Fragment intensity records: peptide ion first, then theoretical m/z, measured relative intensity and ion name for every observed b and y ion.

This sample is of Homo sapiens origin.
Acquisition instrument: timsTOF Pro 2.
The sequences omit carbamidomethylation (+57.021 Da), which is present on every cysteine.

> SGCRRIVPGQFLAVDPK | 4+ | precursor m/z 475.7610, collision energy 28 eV
(244.166;90) y(2),
(359.193;6) y(3),
(415.227;74) b(7)^2,
(458.261;66) y(4),
(459.258;74) y(8)^2,
(492.264;100) b(9)^2,
(529.298;62) y(5),
(556.293;86) b(10)^2,
(629.827;59) b(11)^2,
(642.372;53) y(12)^2,
(642.382;63) y(6),
(686.369;42) b(12)^2,
(721.888;95) b(13)^2,
(789.451;66) y(7),
(798.473;58) y(14)^2,
(877.462;24) b(16)^2,
(878.488;46) y(15)^2,
(917.509;24) y(8),
(983.520;70) b(9),
(1111.579;52) b(10)

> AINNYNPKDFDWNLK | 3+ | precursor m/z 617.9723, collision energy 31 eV
(299.171;10) b(3),
(374.240;17) y(3),
(411.711;15) y(6)^2,
(413.214;29) b(4),
(560.319;12) y(4),
(576.278;18) b(5),
(581.798;23) y(9)^2,
(589.285;36) b(10)^2,
(638.820;42) y(10)^2,
(675.346;17) y(5),
(720.351;10) y(11)^2,
(777.373;15) y(12)^2,
(822.414;2) y(6),
(834.394;100) y(13)^2,
(890.936;13) y(14)^2,
(937.441;15) y(7),
(1065.536;8) y(8),
(1162.589;18) y(9),
(1276.632;13) y(10)

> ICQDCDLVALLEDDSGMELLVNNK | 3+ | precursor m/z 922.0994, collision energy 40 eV
(261.156;36) y(2),
(474.267;25) y(4),
(587.351;37) y(5),
(792.265;32) b(6),
(829.478;19) y(7),
(905.349;100) b(7),
(960.518;18) y(8),
(1004.418;28) b(8),
(1017.540;23) y(9),
(1075.455;20) b(9),
(1188.539;8) b(10),
(1301.623;30) b(11),
(1334.626;15) y(12)

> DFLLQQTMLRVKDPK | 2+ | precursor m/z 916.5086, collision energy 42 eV
(244.166;98) y(2),
(359.193;100) y(3),
(376.187;86) b(3),
(489.271;43) b(4),
(586.356;56) y(5),
(617.329;41) b(5),
(846.436;97) b(7),
(855.541;48) y(7),
(1246.661;36) b(10),
(1343.746;30) y(11),
(1473.825;60) b(12),
(1588.852;52) b(13)

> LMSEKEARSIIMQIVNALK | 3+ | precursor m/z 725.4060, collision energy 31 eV
(245.132;51) b(2),
(393.248;100) y(7)^2,
(445.277;75) y(4),
(657.429;36) y(6),
(718.344;6) b(6),
(759.394;49) b(13)^2,
(785.488;32) y(7),
(815.936;70) b(14)^2,
(857.506;77) y(15)^2,
(865.471;41) b(15)^2,
(916.528;67) y(8),
(1014.553;59) b(18)^2,
(1029.613;33) y(9),
(1031.063;25) y(18)^2

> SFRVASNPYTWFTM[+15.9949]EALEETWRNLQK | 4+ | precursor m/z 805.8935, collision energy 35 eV
(381.698;36) b(7)^2,
(388.255;49) y(3),
(430.225;55) b(8)^2,
(490.277;55) b(4),
(562.280;47) b(10)^2,
(648.346;31) b(6),
(655.320;46) b(11)^2,
(658.399;45) y(5),
(658.852;95) y(10)^2,
(694.370;23) y(11)^2,
(758.891;63) y(12)^2,
(762.389;100) b(7),
(779.378;34) b(13)^2,
(832.409;43) y(13)^2,
(882.933;55) y(14)^2,
(945.526;29) y(7),
(956.467;25) y(15)^2,
(1022.505;30) b(9),
(1049.507;58) y(16)^2,
(1100.031;24) y(17)^2,
(1123.553;45) b(10),
(1230.089;47) y(19)^2,
(1309.632;50) b(11),
(1316.696;38) y(10)

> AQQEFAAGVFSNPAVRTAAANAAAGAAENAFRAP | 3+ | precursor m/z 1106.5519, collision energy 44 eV
(561.314;48) y(5),
(604.273;48) b(5),
(675.310;100) b(6),
(746.347;54) b(7),
(803.368;47) b(8),
(875.437;38) y(8),
(902.437;32) b(9),
(946.474;44) y(9),
(986.011;73) y(21)^2,
(994.503;47) b(20)^2,
(1003.496;34) y(10),
(1034.538;38) y(22)^2,
(1049.505;53) b(10),
(1051.524;31) b(21)^2,
(1074.533;36) y(11),
(1087.043;57) b(22)^2,
(1135.075;54) y(24)^2,
(1136.537;12) b(11),
(1158.080;51) b(24)^2,
(1186.591;59) b(25)^2,
(1208.609;44) y(25)^2,
(1216.607;10) y(13),
(1222.109;47) b(26)^2,
(1250.580;5) b(12),
(1258.144;42) y(26)^2,
(1286.654;37) y(27)^2,
(1322.149;57) b(28)^2,
(1322.173;32) y(28)^2,
(1357.692;59) y(29)^2,
(1414.689;45) b(30)^2,
(1431.226;41) y(30)^2

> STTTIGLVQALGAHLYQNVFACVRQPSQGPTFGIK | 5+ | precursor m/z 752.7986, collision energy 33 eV
(504.266;34) b(5),
(561.288;41) b(6),
(658.359;62) y(12)^2,
(662.387;48) y(6),
(674.372;100) b(7),
(719.409;85) y(7),
(787.909;56) y(14)^2,
(823.428;51) y(15)^2,
(847.467;40) y(8),
(896.962;60) y(16)^2,
(901.499;78) b(9),
(934.997;77) b(18)^2,
(946.496;62) y(17)^2,
(972.536;36) b(10),
(984.531;53) b(19)^2,
(1003.517;56) y(18)^2,
(1149.078;53) y(20)^2,
(1205.620;56) y(21)^2,
(1274.150;31) y(22)^2,
(1315.712;28) y(12),
(1413.740;6) b(26)^2

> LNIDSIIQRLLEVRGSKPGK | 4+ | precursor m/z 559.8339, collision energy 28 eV
(301.187;86) y(3),
(414.756;100) y(8)^2,
(670.412;83) y(12)^2,
(847.525;91) y(15)^2,
(891.041;60) y(16)^2,
(948.555;72) y(17)^2,
(957.548;6) y(9)

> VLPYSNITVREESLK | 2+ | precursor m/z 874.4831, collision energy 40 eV
(560.308;53) b(5),
(605.314;59) y(5),
(674.351;100) b(6),
(761.415;97) y(6),
(787.435;72) b(7),
(860.484;35) y(7),
(961.531;39) y(8),
(1188.658;57) y(10),
(1275.690;40) y(11),
(1401.737;86) b(12),
(1438.754;20) y(12),
(1535.806;58) y(13)

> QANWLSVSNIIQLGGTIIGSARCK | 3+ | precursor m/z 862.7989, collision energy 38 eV
(314.146;50) b(3),
(339.671;80) y(6)^2,
(500.225;28) b(4),
(534.282;50) y(4),
(560.301;63) y(11)^2,
(613.309;29) b(5),
(616.843;51) y(12)^2,
(678.335;41) y(6),
(680.872;43) y(13)^2,
(700.341;62) b(6),
(791.419;34) y(7),
(793.956;31) y(15)^2,
(799.410;51) b(7),
(850.977;39) y(16)^2,
(894.493;77) y(17)^2,
(944.028;53) y(18)^2,
(987.544;65) y(19)^2,
(1000.485;9) b(9),
(1005.551;10) y(9),
(1044.086;100) y(20)^2,
(1062.572;23) y(10),
(1119.594;30) y(11),
(1137.125;45) y(21)^2,
(1194.147;44) y(22)^2,
(1360.737;40) y(13)

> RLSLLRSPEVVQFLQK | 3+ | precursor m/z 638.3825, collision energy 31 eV
(370.250;56) b(6)^2,
(388.255;19) y(3),
(413.767;11) b(7)^2,
(526.814;28) b(9)^2,
(535.324;31) y(4),
(544.311;35) y(9)^2,
(576.348;44) b(10)^2,
(583.393;28) b(5),
(625.883;79) b(11)^2,
(663.382;30) y(5),
(689.912;57) b(12)^2,
(763.446;100) b(13)^2,
(819.988;59) b(14)^2,
(822.478;47) y(14)^2,
(861.519;22) y(7),
(879.020;30) y(15)^2,
(884.017;39) b(15)^2,
(1087.615;14) y(9)

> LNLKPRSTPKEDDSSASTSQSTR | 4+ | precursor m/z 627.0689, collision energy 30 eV
(276.167;27) y(2),
(340.172;40) y(6)^2,
(363.199;27) y(3),
(383.688;49) y(7)^2,
(455.777;30) b(8)^2,
(469.313;19) b(4),
(491.257;42) y(4),
(504.303;38) b(9)^2,
(563.752;4) y(11)^2,
(578.289;100) y(5),
(679.337;68) y(6),
(690.386;71) b(12)^2,
(766.369;52) y(7),
(791.415;47) b(14)^2,
(798.361;3) y(15)^2,
(834.931;22) b(15)^2,
(837.406;21) y(8),
(870.450;26) b(16)^2,
(910.547;32) b(8),
(913.966;42) b(17)^2,
(924.438;13) y(9),
(1008.006;22) b(19)^2,
(1011.470;27) y(10)

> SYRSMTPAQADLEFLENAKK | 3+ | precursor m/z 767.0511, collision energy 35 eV
(295.169;62) y(5)^2,
(546.308;100) y(9)^2,
(547.258;93) b(10)^2,
(603.822;75) y(10)^2,
(604.772;99) b(11)^2,
(661.314;83) b(12)^2,
(702.414;71) y(6),
(703.370;80) y(12)^2,
(849.483;53) y(7),
(894.414;51) b(8),
(1091.609;6) y(9),
(1206.636;40) y(10),
(1208.536;48) b(11)